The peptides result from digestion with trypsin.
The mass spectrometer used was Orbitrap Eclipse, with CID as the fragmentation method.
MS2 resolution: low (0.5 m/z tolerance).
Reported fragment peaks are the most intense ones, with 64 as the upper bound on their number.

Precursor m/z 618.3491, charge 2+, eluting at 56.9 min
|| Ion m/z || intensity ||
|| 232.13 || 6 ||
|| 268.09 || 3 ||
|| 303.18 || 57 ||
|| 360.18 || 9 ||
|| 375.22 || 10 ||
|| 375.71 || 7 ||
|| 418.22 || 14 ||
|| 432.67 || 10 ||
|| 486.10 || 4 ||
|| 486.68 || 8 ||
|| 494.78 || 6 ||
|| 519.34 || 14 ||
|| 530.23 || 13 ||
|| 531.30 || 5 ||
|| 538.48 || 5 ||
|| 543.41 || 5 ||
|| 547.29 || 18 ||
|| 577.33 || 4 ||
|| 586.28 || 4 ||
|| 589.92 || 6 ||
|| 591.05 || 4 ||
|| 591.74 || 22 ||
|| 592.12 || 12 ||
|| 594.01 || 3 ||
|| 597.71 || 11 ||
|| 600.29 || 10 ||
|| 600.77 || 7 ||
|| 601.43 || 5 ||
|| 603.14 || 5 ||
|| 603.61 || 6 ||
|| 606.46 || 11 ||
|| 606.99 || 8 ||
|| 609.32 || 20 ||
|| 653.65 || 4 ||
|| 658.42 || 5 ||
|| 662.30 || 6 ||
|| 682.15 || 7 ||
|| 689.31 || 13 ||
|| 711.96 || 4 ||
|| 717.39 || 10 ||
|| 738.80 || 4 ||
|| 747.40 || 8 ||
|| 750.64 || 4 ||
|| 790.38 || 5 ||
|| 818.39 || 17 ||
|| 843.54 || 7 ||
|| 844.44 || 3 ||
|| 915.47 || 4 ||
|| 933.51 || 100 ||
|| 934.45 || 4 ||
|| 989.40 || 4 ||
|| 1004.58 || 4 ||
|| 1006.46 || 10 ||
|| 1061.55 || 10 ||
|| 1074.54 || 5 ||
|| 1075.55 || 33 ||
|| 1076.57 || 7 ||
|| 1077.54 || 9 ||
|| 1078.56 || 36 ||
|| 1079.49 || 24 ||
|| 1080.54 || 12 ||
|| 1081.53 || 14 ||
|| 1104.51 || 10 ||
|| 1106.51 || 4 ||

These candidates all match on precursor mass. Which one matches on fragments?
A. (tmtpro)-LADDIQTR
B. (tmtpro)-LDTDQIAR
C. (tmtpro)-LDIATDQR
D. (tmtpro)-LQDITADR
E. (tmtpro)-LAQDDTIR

C fits best. The number of matched b and y ions is 4 for A, 3 for B, 8 for C, 3 for D and 4 for E.

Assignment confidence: very high, 99%
Fragment ions:
303.18	y2
418.22	y3 or b1
519.34	y4
609.32	parent-H2O(2+)
717.39	b4
818.39	y7
915.47	b6-H2O
933.51	b6
934.45	b6 M+1
1061.55	b7